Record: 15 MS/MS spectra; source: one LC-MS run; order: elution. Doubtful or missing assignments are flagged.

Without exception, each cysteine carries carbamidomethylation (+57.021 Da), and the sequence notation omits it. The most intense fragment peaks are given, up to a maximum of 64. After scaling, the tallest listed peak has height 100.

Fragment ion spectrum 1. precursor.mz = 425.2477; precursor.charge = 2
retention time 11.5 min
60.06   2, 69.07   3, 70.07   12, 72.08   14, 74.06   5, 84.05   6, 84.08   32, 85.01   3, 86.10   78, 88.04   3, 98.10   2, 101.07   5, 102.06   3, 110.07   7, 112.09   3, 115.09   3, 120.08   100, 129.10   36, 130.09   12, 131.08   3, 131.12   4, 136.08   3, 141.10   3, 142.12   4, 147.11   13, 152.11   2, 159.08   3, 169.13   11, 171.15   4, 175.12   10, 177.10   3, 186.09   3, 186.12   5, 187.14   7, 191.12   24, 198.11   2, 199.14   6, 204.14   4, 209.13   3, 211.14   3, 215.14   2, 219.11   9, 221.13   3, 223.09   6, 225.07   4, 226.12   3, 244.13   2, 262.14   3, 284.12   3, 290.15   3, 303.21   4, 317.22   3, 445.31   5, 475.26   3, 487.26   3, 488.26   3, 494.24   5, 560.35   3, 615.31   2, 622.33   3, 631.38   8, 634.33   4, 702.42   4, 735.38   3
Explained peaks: {"147.11": "y1", "204.14": "y2", "631.38": "y6", "702.42": "y7", "219.11": "b2", "129.10": "y1-H2O", "130.09": "y1-NH3", "186.12": "y2-H2O", "191.12": "a2", "131.08": "internal-AS-CO", "159.08": "internal-AS", "84.08": "immonium K-NH3", "86.10": "immonium L/I", "120.08": "immonium F"}
Best match: FASLINGK
Confidence in the match: 35%
Measured neutral mass: 848.481 Da

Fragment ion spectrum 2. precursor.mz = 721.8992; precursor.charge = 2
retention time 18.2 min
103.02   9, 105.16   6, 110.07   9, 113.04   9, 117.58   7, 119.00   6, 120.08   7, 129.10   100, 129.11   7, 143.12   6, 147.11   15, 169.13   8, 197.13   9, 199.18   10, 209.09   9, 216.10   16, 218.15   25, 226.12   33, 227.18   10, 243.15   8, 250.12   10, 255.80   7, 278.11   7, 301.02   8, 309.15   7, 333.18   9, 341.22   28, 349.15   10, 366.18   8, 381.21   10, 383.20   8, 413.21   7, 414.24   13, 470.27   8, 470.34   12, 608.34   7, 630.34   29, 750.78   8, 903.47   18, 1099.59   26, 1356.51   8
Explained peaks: {"147.11": "y1", "218.15": "y2", "333.18": "y3", "630.34": "y6", "216.10": "b2", "129.10": "y1-H2O", "413.21": "internal-PTVD"}
Best match: TNKPVTATPTVDAK
Confidence in the match: 99%
PTMs: none
Chemical formula: C62H107N17O22
Bonds covered: 5 of 13
From protein: Putative beta-propeller protein YxaL (yxaL, Q1Q044)
Measured neutral mass: 1441.784 Da
Residues the ladder does not order: T1-N2, K3-T8, P9-V11

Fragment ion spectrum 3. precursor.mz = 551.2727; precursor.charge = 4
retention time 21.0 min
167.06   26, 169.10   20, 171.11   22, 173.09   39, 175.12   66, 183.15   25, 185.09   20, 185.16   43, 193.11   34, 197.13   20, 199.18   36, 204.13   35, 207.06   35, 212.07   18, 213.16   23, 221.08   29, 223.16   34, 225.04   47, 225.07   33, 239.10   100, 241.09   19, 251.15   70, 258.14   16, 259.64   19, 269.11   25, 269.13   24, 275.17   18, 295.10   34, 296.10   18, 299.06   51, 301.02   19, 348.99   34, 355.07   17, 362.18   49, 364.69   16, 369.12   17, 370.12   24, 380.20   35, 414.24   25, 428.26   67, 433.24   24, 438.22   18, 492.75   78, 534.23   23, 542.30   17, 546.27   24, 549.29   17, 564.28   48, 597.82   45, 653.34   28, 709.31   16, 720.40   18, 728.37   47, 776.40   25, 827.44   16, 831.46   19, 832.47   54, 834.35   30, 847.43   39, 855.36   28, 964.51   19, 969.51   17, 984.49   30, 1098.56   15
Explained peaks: {"175.12": "y1", "776.40": "y6", "847.43": "y7", "984.49": "y8", "492.75": "y8²⁺", "549.29": "y9²⁺", "597.82": "y10²⁺", "251.15": "b2", "380.20": "b3", "564.28": "b5", "414.24": "y3-H2O", "542.30": "y4-H2O", "653.34": "y11-NH3²⁺", "362.18": "b3-H2O", "546.27": "b5-H2O", "223.16": "a2"}
Best match: HLEPSNDSQPIHADTQKER
Confidence in the match: 99%
PTMs: none
Chemical formula: C91H144N30O34
Bonds covered: 9 of 18
Measured neutral mass: 2201.062 Da
Residues the ladder does not order: H1-L2, P4-S5, N6-Q9, D14-E18

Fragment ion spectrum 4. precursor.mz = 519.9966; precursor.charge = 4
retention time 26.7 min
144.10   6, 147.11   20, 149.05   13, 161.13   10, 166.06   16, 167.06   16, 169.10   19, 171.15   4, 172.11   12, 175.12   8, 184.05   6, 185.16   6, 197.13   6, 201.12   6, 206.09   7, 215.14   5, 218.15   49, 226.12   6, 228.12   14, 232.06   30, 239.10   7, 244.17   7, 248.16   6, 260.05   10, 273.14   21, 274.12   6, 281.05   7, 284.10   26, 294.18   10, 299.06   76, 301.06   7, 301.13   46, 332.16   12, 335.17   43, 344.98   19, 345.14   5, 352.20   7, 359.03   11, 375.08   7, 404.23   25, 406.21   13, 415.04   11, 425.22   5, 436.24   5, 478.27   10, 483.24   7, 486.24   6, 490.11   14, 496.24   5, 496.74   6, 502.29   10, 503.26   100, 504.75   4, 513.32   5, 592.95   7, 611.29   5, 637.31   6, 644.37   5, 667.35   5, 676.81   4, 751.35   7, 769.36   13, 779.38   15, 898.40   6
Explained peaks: {"147.11": "y1", "294.18": "y2", "425.22": "y3", "769.36": "y6", "898.40": "y7", "592.95": "y15³⁺", "301.13": "b2", "751.35": "y6-H2O", "504.75": "y8-H2O²⁺", "273.14": "a2"}
Best match: YHPDRNPGNKESEQMFK
Confidence in the match: 90%
PTMs: none
Chemical formula: C89H133N27O29S
Bonds covered: 6 of 16
Measured neutral mass: 2075.957 Da
Residues the ladder does not order: Y1-H2, P3-K10, S12-Q14

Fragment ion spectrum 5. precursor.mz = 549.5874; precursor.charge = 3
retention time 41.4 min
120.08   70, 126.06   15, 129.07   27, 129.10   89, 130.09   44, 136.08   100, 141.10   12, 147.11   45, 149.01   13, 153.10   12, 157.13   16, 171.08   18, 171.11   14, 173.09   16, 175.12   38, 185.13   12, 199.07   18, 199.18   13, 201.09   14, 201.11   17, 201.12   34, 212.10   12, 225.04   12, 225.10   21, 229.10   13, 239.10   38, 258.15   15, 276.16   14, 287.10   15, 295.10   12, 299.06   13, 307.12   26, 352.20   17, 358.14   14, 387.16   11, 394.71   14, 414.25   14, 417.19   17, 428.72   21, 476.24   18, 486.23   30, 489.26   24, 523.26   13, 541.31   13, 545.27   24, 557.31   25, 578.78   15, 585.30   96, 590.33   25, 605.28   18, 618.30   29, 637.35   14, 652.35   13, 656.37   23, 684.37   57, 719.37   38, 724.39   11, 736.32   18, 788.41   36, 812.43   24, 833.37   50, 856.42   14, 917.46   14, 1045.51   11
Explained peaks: -
Best match: none found
Measured neutral mass: 1645.740 Da

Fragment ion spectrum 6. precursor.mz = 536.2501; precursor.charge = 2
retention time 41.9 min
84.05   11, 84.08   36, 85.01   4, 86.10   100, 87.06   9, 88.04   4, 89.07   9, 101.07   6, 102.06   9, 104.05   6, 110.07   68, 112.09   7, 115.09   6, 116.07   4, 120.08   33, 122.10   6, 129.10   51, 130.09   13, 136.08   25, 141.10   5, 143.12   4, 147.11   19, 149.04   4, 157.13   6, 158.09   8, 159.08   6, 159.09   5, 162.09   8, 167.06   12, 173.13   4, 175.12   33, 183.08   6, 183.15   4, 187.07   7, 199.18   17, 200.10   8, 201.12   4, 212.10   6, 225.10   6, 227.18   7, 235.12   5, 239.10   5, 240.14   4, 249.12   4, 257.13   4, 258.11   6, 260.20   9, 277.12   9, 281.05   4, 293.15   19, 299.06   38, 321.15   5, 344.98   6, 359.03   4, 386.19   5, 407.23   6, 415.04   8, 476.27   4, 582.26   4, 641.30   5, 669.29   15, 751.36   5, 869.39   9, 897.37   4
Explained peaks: -
Best match: no reliable match
Measured neutral mass: 1070.486 Da

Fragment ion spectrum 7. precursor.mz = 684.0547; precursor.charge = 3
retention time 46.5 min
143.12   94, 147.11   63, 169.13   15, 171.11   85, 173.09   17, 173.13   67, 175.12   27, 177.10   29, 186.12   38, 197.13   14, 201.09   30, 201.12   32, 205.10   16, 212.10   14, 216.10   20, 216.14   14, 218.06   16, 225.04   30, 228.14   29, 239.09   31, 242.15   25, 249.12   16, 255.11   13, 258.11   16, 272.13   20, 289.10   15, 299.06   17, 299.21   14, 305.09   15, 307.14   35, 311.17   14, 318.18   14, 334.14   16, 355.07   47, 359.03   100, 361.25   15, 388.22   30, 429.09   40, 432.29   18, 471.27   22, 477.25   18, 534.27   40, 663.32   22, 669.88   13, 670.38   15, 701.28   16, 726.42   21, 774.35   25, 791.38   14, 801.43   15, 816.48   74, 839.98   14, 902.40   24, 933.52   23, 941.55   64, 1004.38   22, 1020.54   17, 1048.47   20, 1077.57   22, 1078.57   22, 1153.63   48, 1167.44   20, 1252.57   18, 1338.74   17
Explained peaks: -
Best match: no confident match
Measured neutral mass: 2049.142 Da
Several fragments fit a peptide of similar m/z: IGFEQQEGGLCK/2 at m/z 683.33, with y1 147.11, b2 171.11, y2 307.14, b3 318.18, y4 477.25, y5 534.27, y6 663.32, y9 1048.47, y11 1252.57

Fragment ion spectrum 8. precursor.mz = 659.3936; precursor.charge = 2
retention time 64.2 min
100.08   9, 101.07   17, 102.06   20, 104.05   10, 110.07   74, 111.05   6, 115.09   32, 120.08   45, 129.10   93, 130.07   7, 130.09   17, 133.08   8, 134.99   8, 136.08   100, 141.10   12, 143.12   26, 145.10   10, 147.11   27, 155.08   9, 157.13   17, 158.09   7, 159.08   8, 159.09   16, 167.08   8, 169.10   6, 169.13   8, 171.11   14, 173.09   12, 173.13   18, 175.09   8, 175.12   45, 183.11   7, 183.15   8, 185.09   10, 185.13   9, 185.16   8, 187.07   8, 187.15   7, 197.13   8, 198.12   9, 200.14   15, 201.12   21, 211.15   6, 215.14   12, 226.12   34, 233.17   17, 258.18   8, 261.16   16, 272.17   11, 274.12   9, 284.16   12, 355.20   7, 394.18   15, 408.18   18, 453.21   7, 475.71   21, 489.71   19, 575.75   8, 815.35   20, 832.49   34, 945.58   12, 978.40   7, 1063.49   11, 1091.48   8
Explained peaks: {"175.12": "y1", "832.49": "y8", "945.58": "y9", "201.12": "b2", "158.09": "y1-NH3", "183.11": "b2-H2O", "284.16": "b3-H2O", "355.20": "b4-H2O", "173.13": "a2"}
Best match: LSTAIGATTLTIR
Confidence in the match: 85%
PTMs: none
Chemical formula: C57H104N16O19
Bonds covered: 4 of 12
From protein: Putative type-2 restriction enzyme CfrBI (KsCSTR_42940, Q1PX74)
Measured neutral mass: 1316.773 Da
Residues the ladder does not order: L1-S2, T3-A4, G6-I12

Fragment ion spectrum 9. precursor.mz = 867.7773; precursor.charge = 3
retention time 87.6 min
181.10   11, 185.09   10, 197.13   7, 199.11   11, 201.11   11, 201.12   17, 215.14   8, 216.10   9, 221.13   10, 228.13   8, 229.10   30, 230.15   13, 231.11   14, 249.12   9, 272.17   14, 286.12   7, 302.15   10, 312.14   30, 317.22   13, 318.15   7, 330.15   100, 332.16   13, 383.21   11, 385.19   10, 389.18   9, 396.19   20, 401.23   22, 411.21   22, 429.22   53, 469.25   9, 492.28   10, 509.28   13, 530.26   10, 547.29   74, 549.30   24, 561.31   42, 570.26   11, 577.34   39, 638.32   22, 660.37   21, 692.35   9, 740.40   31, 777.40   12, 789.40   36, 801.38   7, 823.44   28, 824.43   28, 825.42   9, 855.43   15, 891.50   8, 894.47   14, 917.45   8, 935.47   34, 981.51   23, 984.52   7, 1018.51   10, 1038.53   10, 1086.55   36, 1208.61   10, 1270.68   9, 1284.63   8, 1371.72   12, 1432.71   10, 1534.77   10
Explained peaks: {"317.22": "y3", "577.34": "y5", "740.40": "y6", "855.43": "y7", "1270.68": "y11", "1371.72": "y12", "1534.77": "y13", "389.18": "b4", "825.42": "b8"}
Best match: MGTVPPKNLEYTSSLKDYPYGIK
Confidence in the match: 90%
PTMs: none
Chemical formula: C119H185N27O36S
Bonds covered: 9 of 22
From protein: Hydroxylamine oxidoreductase (BIY37_05450, A0A1V6M0T8)
Measured neutral mass: 2600.310 Da
Residues the ladder does not order: M1-V4, P5-N8, L9-E10, S13-K16, P19-Y20, G21-K23

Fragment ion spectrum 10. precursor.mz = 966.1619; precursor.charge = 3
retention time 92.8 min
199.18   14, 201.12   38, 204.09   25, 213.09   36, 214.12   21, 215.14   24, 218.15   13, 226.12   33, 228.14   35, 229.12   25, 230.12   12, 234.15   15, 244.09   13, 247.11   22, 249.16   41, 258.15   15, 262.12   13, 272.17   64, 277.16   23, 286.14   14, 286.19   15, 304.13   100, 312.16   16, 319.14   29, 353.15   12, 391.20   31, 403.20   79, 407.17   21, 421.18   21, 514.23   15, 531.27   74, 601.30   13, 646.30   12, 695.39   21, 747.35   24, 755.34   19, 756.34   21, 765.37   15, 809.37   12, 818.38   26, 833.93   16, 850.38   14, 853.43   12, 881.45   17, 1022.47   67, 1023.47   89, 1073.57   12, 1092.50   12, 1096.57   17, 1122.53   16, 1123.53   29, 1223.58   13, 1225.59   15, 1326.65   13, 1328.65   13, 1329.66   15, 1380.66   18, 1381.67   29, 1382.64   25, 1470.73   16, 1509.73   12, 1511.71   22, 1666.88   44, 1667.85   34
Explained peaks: {"695.39": "y5", "881.45": "y7", "1328.65": "y11", "1666.88": "y14", "833.93": "y14²⁺", "277.16": "b2", "391.20": "b3", "286.19": "y2-NH3", "601.30": "b5-NH3", "249.16": "a2", "1329.66": "y11 13C"}
Best match: YLNVQVDSPDVPQLSFNVADTQYKR
Confidence in the match: 80%
Measured neutral mass: 2895.464 Da

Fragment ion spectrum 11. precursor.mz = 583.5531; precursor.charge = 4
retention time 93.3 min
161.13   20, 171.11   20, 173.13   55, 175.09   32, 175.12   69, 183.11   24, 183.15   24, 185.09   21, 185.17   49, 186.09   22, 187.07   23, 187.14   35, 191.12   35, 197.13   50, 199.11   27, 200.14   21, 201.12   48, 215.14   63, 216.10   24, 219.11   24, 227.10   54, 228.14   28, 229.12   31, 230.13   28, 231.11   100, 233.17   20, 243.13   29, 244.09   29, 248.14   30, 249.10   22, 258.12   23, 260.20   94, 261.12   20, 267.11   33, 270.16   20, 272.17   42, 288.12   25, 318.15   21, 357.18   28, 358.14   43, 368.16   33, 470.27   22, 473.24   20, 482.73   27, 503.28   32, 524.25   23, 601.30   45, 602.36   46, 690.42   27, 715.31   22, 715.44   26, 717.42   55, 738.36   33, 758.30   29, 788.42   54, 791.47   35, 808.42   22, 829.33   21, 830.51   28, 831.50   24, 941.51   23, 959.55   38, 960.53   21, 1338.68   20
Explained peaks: {"260.20": "y2", "187.14": "y3²⁺", "717.42": "y6", "830.51": "y7", "959.55": "y8", "788.42": "y13²⁺", "258.12": "b2-H2O", "473.24": "b4-NH3", "601.30": "b5-H2O", "738.36": "b6-H2O", "482.73": "b8-H2O²⁺", "248.14": "a2", "358.14": "internal-PEM", "368.16": "internal-TEH"}
Best match: QFLTEHPEMMKEIEQSILK
Confidence in the match: 90%
PTMs: none
Chemical formula: C103H167N25O32S2
Bonds covered: 6 of 18
From protein: Protein RecA (recA, Q1PYI7)
Measured neutral mass: 2330.183 Da
Residues the ladder does not order: Q1-H6, P7-K11, E14-S16, L18-K19

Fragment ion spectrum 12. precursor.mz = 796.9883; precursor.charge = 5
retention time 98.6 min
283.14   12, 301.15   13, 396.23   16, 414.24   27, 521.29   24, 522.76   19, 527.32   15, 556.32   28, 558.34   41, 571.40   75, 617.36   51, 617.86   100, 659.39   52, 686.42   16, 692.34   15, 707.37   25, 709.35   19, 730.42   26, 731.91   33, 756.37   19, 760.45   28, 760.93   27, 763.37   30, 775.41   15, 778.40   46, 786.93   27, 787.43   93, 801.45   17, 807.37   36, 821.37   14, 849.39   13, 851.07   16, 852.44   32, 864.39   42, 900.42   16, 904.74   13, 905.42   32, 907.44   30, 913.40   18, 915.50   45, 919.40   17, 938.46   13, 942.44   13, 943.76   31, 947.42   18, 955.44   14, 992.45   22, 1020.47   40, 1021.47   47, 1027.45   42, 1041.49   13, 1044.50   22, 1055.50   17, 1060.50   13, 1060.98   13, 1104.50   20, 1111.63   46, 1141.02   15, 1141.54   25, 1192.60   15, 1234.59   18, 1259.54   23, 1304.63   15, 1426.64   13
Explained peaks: -
Best match: none found
Measured neutral mass: 3979.905 Da

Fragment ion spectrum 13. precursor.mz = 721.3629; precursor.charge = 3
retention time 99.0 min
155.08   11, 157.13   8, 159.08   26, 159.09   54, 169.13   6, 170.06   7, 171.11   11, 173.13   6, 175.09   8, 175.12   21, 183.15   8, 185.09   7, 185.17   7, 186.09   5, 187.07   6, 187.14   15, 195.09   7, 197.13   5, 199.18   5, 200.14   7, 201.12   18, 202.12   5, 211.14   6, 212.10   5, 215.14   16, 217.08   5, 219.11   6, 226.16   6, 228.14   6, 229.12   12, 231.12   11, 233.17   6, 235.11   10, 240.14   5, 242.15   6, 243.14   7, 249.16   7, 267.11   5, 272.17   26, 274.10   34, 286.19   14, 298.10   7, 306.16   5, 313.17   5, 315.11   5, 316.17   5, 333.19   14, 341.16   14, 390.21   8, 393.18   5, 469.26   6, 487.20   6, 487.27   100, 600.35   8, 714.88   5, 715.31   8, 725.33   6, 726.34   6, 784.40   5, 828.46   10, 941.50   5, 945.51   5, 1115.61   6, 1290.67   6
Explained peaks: {"333.19": "y2", "390.21": "y3", "487.27": "y4", "600.35": "y5", "828.46": "y7", "1290.67": "y11", "159.08": "b2", "274.10": "b3", "725.33": "b12²⁺", "316.17": "y2-NH3", "469.26": "y4-H2O", "341.16": "internal-PGW", "487.20": "internal-HGEY", "159.09": "immonium W"}
Best match: SADFWKHGEYLDLLPGWK
Confidence in the match: 98%
PTMs: none
Chemical formula: C104H144N24O27
Bonds covered: 9 of 17
From protein: Hydroxylamine oxidoreductase (hao, Q1PX48)
Measured neutral mass: 2161.067 Da
Residues the ladder does not order: S1-A2, F4-H7, G8-L11, W17-K18

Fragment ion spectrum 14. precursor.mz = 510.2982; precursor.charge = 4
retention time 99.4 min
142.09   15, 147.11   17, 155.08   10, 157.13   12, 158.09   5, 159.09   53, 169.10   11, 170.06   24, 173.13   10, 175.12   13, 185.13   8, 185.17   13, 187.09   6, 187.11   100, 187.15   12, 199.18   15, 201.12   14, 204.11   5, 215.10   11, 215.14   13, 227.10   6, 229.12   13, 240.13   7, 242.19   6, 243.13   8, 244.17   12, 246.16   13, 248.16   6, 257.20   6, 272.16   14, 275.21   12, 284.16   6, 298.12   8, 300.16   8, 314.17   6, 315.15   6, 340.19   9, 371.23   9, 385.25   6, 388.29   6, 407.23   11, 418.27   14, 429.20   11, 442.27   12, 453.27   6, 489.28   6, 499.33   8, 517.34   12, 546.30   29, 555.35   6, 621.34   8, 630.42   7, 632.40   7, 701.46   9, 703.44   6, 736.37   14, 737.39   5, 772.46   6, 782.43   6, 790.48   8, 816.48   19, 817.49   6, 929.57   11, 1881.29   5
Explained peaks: {"147.11": "y1", "275.21": "y2", "388.29": "y3", "517.34": "y4", "630.42": "y5", "701.46": "y6", "816.48": "y7", "929.57": "y8", "215.10": "b2", "257.20": "y2-H2O", "499.33": "y4-H2O", "736.37": "b6-H2O", "546.30": "b9-H2O²⁺", "187.11": "a2", "157.13": "internal-AL-CO", "185.13": "internal-AL", "201.12": "internal-LD-CO", "215.14": "internal-EL-CO", "227.10": "internal-PE", "229.12": "internal-LD", "242.19": "internal-IK", "243.13": "internal-EL", "300.16": "internal-LDA", "314.17": "internal-ALE", "315.15": "internal-WQ", "340.19": "internal-PEL", "371.23": "internal-EIK", "429.20": "internal-DALE", "453.27": "internal-PELL", "159.09": "immonium W"}
Best match: DVWQKPELLLDALEIKK
Confidence in the match: 99%
PTMs: none
Chemical formula: C95H156N22O27
Bonds covered: 9 of 16
From protein: Methyltransferase domain-containing protein (KsCSTR_36750, Q1Q6F1)
Measured neutral mass: 2037.164 Da
Residues the ladder does not order: D1-V2, W3-L9

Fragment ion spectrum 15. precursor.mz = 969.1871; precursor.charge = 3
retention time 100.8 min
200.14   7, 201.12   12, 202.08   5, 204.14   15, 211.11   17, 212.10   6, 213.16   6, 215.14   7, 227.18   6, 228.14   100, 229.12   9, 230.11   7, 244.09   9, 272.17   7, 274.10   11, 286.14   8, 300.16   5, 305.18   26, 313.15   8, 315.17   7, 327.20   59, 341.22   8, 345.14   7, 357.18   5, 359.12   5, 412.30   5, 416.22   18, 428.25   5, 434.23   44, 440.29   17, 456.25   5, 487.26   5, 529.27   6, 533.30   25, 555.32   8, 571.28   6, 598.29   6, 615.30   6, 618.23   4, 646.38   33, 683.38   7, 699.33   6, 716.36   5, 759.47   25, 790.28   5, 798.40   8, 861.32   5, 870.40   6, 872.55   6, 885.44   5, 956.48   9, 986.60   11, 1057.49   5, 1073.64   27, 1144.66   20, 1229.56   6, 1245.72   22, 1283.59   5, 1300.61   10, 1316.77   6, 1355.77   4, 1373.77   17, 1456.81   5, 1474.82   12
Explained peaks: -
Best match: unidentified
Measured neutral mass: 2904.539 Da

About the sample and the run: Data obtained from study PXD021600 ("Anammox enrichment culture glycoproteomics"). The study's record names Candidatus Kuenenia stuttgartensis and Candidatus Brocadia sapporoensis. The study characterises the surface-layer protein glycosylation of anammox bacteria, mainly Ca. Kuenenia stuttgartiensis, using a new untargeted glycoproteomics approach that bins glycan masses from high-resolution shotgun proteomics data. Enrichment culture biomass and a gel-isolated putative surface-layer protein of Ca. Brocadia sapporoensis were analysed. Sample details: material: enrichment culture biomass. Digested with trypsin. Mass spectrometer Q Exactive, fragmentation HCD.